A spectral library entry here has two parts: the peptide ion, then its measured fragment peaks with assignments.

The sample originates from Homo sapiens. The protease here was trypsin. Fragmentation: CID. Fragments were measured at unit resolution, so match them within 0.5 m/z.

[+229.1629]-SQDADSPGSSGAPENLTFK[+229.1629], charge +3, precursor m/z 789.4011
376.27   17% [y1];
454.27   3%;
457.26   6%;
475.16   5%;
522.64   3%;
523.37   30% [y2];
524.31   10% [y2+i];
530.79   17%;
537.63   6%;
539.60   100% [y7^2];
544.23   4%;
555.23   3%;
560.20   3% [b3];
572.57   4%;
575.03   8% [y8^2];
592.06   8%;
600.85   16% [b11-18^2];
601.79   3%;
603.72   8%;
610.01   12% [b11^2];
624.41   44% [y3];
625.40   15% [y3+i];
627.28   8%;
627.99   5%;
631.37   6% [b4];
636.55   23% [b12-18^2];
645.61   54% [b12^2];
647.24   7%;
737.44   6% [y4];
738.38   4%;
746.29   15% [b5];
747.32   5% [b5+i];
758.98   9%;
767.79   31% [y13^2];
772.10   6%;
777.91   26%;
811.32   5%;
815.41   9% [b6-18 or b15^2];
816.58   4%;
833.32   27% [b6];
834.34   12% [b6+i];
835.33   3%;
851.48   8% [y5];
852.49   3% [y5+i];
854.59   3%;
863.07   6%;
863.83   3%;
872.32   89% [b16^2];
914.13   19%;
922.88   21% [b17^2];
987.52   35% [b8];
996.49   4%;
1059.56   4% [y7-18];
1060.48   6%;
1074.49   4% [b9];
1077.61   46% [y7];
1078.66   36% [y7+i];
1079.71   5%;
1161.47   4% [b10];
1162.59   3% [b10+i];
1206.85   3%;
1289.66   30% [b12];
1290.65   26% [b12+i];
1291.65   7%
Posterior probability: 99%